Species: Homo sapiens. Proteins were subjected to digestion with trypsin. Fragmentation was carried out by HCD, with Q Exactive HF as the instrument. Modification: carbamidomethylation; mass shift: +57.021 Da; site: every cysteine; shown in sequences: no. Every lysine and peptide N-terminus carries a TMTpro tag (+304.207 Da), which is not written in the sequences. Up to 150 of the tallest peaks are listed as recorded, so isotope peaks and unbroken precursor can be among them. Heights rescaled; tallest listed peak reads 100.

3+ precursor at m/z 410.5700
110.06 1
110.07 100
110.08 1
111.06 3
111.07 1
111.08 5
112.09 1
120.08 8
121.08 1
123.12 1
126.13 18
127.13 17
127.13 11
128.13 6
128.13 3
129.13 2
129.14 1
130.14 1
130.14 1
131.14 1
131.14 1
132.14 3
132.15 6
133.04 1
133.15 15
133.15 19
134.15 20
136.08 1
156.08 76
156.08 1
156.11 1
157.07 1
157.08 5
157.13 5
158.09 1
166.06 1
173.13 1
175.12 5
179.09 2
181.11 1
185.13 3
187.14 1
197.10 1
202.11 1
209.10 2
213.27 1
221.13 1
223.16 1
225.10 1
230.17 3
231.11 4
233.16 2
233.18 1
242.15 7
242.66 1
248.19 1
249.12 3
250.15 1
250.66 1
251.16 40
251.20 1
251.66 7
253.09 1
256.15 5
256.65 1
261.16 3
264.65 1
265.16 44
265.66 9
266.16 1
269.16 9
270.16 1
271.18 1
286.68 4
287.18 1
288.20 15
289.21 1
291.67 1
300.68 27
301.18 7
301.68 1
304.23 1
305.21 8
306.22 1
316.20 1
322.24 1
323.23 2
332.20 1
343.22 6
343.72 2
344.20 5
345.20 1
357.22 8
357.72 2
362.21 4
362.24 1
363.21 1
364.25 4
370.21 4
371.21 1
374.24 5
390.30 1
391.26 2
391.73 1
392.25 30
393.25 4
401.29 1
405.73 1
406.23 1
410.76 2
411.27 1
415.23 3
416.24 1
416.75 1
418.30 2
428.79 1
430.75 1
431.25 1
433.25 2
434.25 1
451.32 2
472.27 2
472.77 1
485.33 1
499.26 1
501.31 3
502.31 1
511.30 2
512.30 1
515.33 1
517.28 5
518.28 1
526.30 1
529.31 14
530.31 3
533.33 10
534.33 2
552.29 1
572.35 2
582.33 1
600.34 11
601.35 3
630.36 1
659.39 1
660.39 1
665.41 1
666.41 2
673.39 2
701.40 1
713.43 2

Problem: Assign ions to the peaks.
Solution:
y1	156.08
y2	269.16
y3	370.21
y4	517.28
y5	630.36
y6	701.40
b1	392.25
b2	529.31
b2^2	265.16
b3	600.34
b3^2	300.68
b4	713.43
b4^2	357.22
b5^2	430.75
y4-H2O	499.26
b2-H2O	511.30
b2-H2O^2	256.15
b3-H2O	582.33
b3-H2O^2	291.67
b6-H2O^2	472.27
a1	364.25
a2	501.31
a3	572.35
int(AI-CO)	157.13
int(HA-CO)	181.11
int(AI)	185.13
int(HA)	209.10
int(FT-CO)	221.13
int(FT-H2O)	231.11
int(IF-CO)	233.16
int(FT)	249.12
int(IF)	261.16
int(AIF)	332.20
int(IFT-H2O)	344.20
int(IFT)	362.21
int(AIFT)	433.25
immonium H	110.07
immonium F	120.08
tag ion	305.21
reporter	126.13
reporter	127.13
reporter	127.13
reporter	128.13
reporter	128.13
reporter	129.13
reporter	129.14
reporter	130.14
reporter	130.14
reporter	131.14
reporter	131.14
reporter	132.14
reporter	132.15
reporter	133.15
reporter	133.15
reporter	134.15
immonium F isotope	121.08
b2-H2O^2 isotope	256.65
b2^2 isotope	265.66
b2^2 2nd isotope	266.16
y2 isotope	270.16
b3^2 isotope	301.18
b3^2 2nd isotope	301.68
tag ion isotope	306.22
int(IFT-H2O) isotope	345.20
b4^2 isotope	357.72
int(IFT) isotope	363.21
y3 isotope	371.21
b1 isotope	393.25
b5^2 isotope	431.25
int(AIFT) isotope	434.25
b6-H2O^2 isotope	472.77
a2 isotope	502.31
b2-H2O isotope	512.30
y4 isotope	518.28
b2 isotope	530.31
b3 isotope	601.35

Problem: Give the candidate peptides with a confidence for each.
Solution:
* SHAIFTIH (0.99)

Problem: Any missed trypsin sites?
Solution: Count: 0.

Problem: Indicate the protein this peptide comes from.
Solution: Kinesin-like protein KIF21A (KIF21A, Q7Z4S6), residues 226 to 233; it is shared, with other genes numbering 2.

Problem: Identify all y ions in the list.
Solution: y1, y2, y3, y4, y5 and y6.

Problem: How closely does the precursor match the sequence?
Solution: With a calculated m/z of 410.5702, the error comes to -0.6 ppm.